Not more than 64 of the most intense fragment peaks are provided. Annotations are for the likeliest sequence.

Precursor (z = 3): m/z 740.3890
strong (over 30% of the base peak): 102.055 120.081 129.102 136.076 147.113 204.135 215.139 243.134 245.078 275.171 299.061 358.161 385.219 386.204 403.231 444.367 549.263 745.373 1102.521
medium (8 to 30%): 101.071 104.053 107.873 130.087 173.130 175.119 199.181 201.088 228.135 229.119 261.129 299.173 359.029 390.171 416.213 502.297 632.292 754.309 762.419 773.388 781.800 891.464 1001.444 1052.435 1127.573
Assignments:
147.113 y1 +K
204.135 y2 +G
275.171 y3 +A
403.231 y4 +Q
502.297 y5 +V
762.419 y7 +M[Oxidation]L
891.464 y8 +E
632.292 b6
745.373 b7 +I
1102.521 b10 +IDE
129.102 y1-H2O
130.087 y1-NH3
385.219 y4-H2O
386.204 y4-NH3
299.173 internal VQA
358.161 internal IDE
390.171 internal LEM[Oxidation]
101.071 immonium Q
102.055 immonium E
104.053 immonium M
Ranked matches:
#1 GTSKEEIIDELLEM[Oxidation]LVQAGK (confidence 99%)
Molecular formula: C95H163N23O35S
Error: +2.2 ppm
Cleavages seen: 10 of 19
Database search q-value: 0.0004
Precursor neutral mass: 2218.145 Da

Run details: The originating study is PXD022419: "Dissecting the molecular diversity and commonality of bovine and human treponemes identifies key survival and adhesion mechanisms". Recorded for this sample: material: cell pellet. The proteins had been digested by trypsin. The measurements were made on Q Exactive.